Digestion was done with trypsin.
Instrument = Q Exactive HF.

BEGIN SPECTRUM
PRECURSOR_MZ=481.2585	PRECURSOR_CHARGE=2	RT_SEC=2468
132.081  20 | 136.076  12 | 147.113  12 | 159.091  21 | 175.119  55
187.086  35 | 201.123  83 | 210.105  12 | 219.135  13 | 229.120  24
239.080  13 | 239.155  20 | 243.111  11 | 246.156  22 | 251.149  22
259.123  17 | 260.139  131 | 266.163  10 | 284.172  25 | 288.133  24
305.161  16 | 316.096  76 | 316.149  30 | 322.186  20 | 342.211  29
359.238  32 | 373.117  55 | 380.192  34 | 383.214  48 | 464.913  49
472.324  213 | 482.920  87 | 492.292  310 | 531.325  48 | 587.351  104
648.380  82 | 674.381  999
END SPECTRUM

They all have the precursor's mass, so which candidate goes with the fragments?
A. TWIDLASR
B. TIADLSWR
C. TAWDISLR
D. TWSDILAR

Choose D, TWSDILAR. Compare the matched b and y ions: 3 for A, 1 for B, 1 for C and 7 for D.

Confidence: 99%
Peak identities: 674.381 [y6] | 472.324 [y4] | 260.139 [a2] | 587.351 [y5] | 201.123 [int(DI-CO)] | 175.119 [y1] | 359.238 [y3] | 316.149 [int(SDI)] | 342.211 [y3-NH3] | 229.120 [int(DI)] | 288.133 [b2] | 246.156 [y2] | 159.091 [W immonium]